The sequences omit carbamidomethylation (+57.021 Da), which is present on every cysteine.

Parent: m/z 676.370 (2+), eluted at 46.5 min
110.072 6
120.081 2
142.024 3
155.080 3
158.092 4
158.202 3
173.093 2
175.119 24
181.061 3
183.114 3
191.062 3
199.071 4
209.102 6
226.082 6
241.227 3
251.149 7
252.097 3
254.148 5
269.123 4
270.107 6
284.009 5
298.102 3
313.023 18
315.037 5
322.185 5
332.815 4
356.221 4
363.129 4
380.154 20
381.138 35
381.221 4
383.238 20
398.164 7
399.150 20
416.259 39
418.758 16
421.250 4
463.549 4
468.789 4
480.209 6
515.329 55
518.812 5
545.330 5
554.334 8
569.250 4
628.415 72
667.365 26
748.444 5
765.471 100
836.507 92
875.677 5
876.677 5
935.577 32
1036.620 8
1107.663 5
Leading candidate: EN[+0.9840]ATVAHLVGALR
Posterior probability: 99%
Lower-ranked matches: none
Molecular formula: C58H98N18O19
Theoretical neutral mass: 1350.7256 Da
Measured neutral mass: 1350.725 Da
Peaks accounted for: 110.072 is imm(H); 155.080 is internal AT-H2O; 158.092 is y1-NH3; 173.093 is internal AT; 175.119 is y1; 209.102 is internal AH; 251.149 is internal HL; 298.102 is b3-H2O; 322.185 is internal AHL; 383.238 is y7^2; 399.150 is b4-H2O; 416.259 is y4; 418.758 is y8^2; 515.329 is y5; 518.812 is y10^2; 545.330 is y11-H2O^2; 554.334 is y11^2; 569.250 is b6-H2O; 628.415 is y6; 667.365 is precursor-H2O^2; 748.444 is y7-NH3; 765.471 is y7; 836.507 is y8; 935.577 is y9; 1036.620 is y10; 1107.663 is y11

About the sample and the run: The specimen is from Homo sapiens. Cleaved with trypsin. The data were collected using HCD fragmentation.